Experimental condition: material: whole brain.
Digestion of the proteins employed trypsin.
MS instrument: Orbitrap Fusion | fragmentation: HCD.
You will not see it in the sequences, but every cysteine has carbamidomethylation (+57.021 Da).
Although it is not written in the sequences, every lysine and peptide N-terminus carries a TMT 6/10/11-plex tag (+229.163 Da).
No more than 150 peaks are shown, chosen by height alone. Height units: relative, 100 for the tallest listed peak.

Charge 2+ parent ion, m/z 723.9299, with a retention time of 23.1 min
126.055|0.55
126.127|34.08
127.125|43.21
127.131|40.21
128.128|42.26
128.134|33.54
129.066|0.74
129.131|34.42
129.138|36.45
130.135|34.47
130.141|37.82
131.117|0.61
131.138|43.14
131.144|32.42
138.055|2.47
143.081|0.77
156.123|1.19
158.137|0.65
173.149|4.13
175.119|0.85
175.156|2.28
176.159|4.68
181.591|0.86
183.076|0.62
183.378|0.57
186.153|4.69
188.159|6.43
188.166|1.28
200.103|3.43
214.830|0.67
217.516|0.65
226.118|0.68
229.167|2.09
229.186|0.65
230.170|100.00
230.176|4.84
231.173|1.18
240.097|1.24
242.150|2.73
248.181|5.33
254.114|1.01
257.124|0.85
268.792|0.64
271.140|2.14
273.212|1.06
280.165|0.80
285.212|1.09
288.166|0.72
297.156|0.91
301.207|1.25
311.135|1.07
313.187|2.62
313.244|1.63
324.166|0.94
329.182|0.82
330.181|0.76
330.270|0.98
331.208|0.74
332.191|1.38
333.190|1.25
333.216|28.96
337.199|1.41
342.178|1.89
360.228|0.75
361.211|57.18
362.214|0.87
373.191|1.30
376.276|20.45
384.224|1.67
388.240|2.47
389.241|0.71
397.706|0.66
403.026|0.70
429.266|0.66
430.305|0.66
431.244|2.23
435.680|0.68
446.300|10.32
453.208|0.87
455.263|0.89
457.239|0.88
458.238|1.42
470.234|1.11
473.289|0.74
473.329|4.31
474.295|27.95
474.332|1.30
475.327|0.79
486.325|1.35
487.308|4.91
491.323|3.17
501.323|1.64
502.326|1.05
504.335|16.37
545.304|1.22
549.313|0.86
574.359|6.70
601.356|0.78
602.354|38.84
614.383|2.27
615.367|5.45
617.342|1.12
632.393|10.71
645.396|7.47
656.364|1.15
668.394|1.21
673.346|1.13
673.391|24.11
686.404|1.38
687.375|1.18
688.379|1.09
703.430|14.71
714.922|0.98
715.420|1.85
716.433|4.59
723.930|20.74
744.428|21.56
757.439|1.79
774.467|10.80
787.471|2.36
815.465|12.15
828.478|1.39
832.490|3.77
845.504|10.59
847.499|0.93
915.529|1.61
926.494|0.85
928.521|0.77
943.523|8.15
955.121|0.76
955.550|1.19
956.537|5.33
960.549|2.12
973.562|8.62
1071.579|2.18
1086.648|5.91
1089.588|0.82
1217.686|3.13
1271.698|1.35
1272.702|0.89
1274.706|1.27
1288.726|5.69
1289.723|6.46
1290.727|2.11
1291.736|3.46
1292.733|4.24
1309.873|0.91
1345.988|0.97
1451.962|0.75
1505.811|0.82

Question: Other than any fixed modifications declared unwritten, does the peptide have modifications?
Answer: Negative.

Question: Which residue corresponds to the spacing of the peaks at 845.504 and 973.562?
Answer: Spacing 128.058 -> glutamine (Q), residue mass 128.059.

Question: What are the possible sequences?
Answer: MIQAAAQQK
Estimated probability: 99%

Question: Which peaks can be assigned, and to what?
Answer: 126.127: reporter; 127.125: reporter; 127.131: reporter; 128.128: reporter; 128.134: reporter; 129.131: reporter; 129.138: reporter; 130.135: reporter; 130.141: reporter; 131.138: reporter; 131.144: reporter; 143.081: internal AA; 200.103: internal QA; 230.170: whole tag; 231.173: whole tag isotope; 242.150: internal IQ; 257.124: internal QQ; 271.140: internal QAA; 313.187: internal IQA; 333.216: a1; 342.178: internal QAAA; 361.211: b1; 362.214: b1 isotope; 376.276: y1; 384.224: internal IQAA; 446.300: a2; 474.295: b2; 486.325: y2-H2O; 487.308: y2-NH3; 504.335: y2; 574.359: a3; 602.354: b3; 614.383: y3-H2O; 615.367: y3-NH3; 632.393: y3; 645.396: a4; 656.364: b4-NH3; 673.391: b4; 686.404: y4-NH3; 703.430: y4; 714.922: p-H2O++; 715.420: p-NH3++; 716.433: a5; 723.930: p++; 744.428: b5; 757.439: y5-NH3; 774.467: y5; 787.471: a6; 815.465: b6; 828.478: y6-NH3; 845.504: y6; 915.529: a7; 926.494: b7-NH3; 943.523: b7; 956.537: y7-NH3; 973.562: y7; 1071.579: b8; 1086.648: y8

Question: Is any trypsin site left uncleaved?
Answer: None present.